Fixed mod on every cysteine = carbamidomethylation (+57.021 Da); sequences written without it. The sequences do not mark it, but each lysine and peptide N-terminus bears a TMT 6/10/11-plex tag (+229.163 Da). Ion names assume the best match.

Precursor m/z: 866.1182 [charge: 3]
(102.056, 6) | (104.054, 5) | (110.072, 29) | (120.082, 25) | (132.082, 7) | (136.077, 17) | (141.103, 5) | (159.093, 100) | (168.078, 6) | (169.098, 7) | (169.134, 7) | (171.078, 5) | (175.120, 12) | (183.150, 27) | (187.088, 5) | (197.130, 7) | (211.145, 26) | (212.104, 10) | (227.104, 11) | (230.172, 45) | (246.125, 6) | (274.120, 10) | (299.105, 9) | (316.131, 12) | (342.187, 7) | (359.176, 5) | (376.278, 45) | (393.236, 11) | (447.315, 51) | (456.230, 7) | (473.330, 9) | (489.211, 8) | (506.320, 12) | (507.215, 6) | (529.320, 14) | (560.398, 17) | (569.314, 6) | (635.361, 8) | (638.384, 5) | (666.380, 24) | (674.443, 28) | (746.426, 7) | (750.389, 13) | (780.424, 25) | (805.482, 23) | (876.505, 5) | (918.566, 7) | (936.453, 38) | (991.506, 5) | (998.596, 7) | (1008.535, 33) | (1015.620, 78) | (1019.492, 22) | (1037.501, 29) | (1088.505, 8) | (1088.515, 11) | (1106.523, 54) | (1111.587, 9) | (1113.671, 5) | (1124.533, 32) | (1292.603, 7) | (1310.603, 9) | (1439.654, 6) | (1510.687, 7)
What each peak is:
mz,ion
159.093,imm. W
1015.620,y7
1106.523,b8-H2O
447.315,y2
376.278,y1
230.172,whole tag
936.453,b6
1124.533,b8
1037.501,b7
674.443,y4
183.150,int PL-CO
211.145,int PL
780.424,y12++
805.482,y5
1019.492,b7-H2O
560.398,y3
136.077,imm. Y
750.389,b4
316.131,int WE
506.320,b2
393.236,b1
274.120,int SW
1310.603,b9
635.361,b3
1510.687,b11
1292.603,b9-H2O
342.187,int PLM
456.230,int PLMN
998.596,y7-NH3
918.566,y6
169.098,int AP
102.056,imm. E
246.125,int SW-CO
1439.654,b10
569.314,int PLMNL
359.176,int LMN
141.103,int AP-CO
104.054,imm. M
ID: YIEDDATSWEAAPLMNLAK [confident]
Modified residues: only the fixed ones
Elemental formula: C111[13C]8H184N24[15N]2O36S
Calculated mass: 2595.3296 Da
Intensity explained: 75%
Backbone bonds with an ion: 17 of 18
Protein match: Glucose-1-phosphate cytidylyltransferase (rfbF, Q0K7Q2)
Species: Cupriavidus necator
Precursor neutral mass: 2595.333 Da
Residues whose order the peaks leave open: D5-A6

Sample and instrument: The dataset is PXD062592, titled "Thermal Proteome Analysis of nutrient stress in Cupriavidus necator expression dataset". The sample comes from Cupriavidus necator H16. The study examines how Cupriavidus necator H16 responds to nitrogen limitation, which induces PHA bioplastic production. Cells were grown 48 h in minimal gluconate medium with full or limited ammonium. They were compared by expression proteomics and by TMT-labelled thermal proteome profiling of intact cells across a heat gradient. The sample: strain: H16; material: cells. Digestion protease: trypsin. The instrument in this experiment was Q Exactive. Peaks come from MaxQuant's processed lists, in which most multiply charged fragments are given as 1+.